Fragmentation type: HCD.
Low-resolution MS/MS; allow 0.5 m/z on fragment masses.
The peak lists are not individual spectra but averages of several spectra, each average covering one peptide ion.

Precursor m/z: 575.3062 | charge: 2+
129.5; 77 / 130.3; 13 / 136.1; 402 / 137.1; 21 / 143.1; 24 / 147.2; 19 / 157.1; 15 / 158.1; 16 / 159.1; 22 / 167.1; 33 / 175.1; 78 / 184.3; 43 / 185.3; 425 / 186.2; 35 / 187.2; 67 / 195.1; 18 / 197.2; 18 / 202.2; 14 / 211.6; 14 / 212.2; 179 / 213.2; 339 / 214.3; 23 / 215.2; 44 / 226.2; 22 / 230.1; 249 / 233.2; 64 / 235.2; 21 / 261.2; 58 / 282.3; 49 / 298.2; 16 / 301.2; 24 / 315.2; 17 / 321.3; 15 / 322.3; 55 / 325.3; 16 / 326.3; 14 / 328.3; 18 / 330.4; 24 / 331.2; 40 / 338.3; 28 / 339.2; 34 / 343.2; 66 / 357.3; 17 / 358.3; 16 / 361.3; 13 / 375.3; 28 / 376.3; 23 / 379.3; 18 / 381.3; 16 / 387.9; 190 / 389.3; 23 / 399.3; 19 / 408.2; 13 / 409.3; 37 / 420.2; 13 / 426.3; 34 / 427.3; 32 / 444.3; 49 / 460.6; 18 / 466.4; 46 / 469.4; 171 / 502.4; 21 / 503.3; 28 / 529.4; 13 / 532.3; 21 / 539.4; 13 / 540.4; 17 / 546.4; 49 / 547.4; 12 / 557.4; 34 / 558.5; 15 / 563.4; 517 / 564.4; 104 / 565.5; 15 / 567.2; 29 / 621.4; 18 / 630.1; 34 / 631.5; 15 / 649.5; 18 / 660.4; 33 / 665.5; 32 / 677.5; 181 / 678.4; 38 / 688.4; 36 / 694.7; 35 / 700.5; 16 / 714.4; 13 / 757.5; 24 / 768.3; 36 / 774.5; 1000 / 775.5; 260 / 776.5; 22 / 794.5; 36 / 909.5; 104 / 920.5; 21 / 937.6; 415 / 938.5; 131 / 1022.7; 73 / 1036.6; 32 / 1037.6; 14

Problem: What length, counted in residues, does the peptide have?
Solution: The peptide is 10 residues long.

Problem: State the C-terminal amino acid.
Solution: Arginine [R].

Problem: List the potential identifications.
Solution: {"LVYPNPGAYR": "99%"}

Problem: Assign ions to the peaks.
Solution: y1 +R = 175.1 | y2 +Y = 338.3 | y3 +A = 409.3 | y4 +G = 466.4 | y5 +P = 563.4 | y6 +N = 677.5 | y6^2 = 339.2 | y7 +P = 774.5 | y7^2 = 387.9 | y8 +Y = 937.6 | y8^2 = 469.4 | y9 +V = 1036.6 | b2 +LV = 213.2 | b3 +Y = 376.3 | y5-17 = 546.4 | y6-17 = 660.4 | y7-17 = 757.5 | y8-17 = 920.5 | b8-18 = 794.5 | a2 = 185.3 | imm. Y = 136.1 | y5-17 M+1 = 547.4 | y5 M+1 = 564.4 | y6 M+1 = 678.4 | y7 M+1 = 775.5 | y8 M+1 = 938.5 | y9 M+1 = 1037.6

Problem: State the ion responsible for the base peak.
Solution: m/z 774.5 is due to y7, that is, the last 7 residues (PNPGAYR), charge 1+.

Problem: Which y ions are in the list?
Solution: y1, y2, y3, y4, y5, y6, y7, y8 and y9.